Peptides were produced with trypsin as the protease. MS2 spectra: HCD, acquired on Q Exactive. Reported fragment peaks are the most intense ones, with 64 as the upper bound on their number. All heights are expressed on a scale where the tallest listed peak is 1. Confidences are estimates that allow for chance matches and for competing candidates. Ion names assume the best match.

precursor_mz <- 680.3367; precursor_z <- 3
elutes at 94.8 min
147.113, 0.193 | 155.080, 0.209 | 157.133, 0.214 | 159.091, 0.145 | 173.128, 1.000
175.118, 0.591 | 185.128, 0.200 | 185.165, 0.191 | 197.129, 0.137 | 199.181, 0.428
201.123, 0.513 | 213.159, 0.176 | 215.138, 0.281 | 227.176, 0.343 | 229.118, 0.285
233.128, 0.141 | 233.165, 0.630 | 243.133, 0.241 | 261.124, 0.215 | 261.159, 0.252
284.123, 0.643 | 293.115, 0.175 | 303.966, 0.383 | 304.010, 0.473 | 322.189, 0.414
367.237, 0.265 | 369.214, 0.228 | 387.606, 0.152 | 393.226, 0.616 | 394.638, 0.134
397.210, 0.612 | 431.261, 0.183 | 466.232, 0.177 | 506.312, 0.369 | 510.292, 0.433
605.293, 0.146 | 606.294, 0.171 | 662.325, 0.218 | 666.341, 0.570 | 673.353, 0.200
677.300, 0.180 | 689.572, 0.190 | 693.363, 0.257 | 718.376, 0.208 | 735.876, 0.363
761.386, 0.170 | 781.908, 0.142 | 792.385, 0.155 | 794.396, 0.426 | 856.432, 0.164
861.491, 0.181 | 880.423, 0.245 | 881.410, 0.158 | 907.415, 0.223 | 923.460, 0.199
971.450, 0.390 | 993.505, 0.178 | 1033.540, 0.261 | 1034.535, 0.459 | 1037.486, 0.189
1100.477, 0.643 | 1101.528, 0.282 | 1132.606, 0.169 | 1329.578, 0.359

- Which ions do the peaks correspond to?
  y1 at 175.118, y2 at 322.189, y3 at 393.226, y4 at 506.312, y5 at 666.341, y6 at 794.396, y8 at 1037.486, y10 at 1329.578, b2 at 201.123, b4 at 369.214, b5-H2O at 466.232, a2 at 173.128, internal-PAD at 284.123, internal-LPAD at 397.210, internal-PADIL at 510.292, internal-PADILY at 673.353

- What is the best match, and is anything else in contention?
  * SLPADILYEDQQC[+57.0215]LAFR	99%

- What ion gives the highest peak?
  It is a2 at m/z 173.128: the first 2 residues (SL), charge 1+, minus CO.

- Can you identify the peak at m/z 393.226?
  That's y3 at m/z 393.226, in other words the last 3 residues (AFR), charge 1+.

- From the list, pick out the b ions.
  b2 and b4.